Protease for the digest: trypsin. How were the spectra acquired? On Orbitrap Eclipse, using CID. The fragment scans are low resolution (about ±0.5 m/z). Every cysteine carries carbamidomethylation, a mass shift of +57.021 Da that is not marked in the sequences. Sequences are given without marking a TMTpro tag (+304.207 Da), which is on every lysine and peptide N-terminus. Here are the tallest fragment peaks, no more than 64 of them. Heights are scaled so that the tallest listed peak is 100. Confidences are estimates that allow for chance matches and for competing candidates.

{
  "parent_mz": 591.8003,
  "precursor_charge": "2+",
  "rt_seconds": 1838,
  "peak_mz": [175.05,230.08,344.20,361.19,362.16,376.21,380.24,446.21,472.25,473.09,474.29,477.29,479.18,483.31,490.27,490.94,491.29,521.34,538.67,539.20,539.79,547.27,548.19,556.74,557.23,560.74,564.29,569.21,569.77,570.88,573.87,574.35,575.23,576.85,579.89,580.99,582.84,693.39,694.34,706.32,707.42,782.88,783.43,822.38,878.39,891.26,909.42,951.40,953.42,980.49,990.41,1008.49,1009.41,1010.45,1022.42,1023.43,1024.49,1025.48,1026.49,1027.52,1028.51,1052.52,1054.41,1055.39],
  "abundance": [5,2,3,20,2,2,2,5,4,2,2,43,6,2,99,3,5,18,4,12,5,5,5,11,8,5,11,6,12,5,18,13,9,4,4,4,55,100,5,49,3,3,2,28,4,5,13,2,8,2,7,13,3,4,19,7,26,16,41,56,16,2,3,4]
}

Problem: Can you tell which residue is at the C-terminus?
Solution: The residue is arginine (R).

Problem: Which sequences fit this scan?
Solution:
1. GDTDESVR [0.99]

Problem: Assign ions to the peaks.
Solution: {"693.39": "b(4)", "490.27": "y(4)", "582.84": "precursor-H2O++", "706.32": "y(6)", "477.29": "b(2)", "822.38": "b(5)", "361.19": "y(3)", "1008.49": "b(7)", "909.42": "b(6)", "990.41": "b(7)-H2O", "175.05": "y(1)", "694.34": "b(4) iso1", "472.25": "y(4)-H2O", "1009.41": "b(7) iso1", "707.42": "y(6) iso1", "344.20": "y(3)-NH3", "980.49": "a(7)"}

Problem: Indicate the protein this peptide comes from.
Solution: O-methyltransferase (KY5_7330, A0A291QLA8), residues 99 to 106.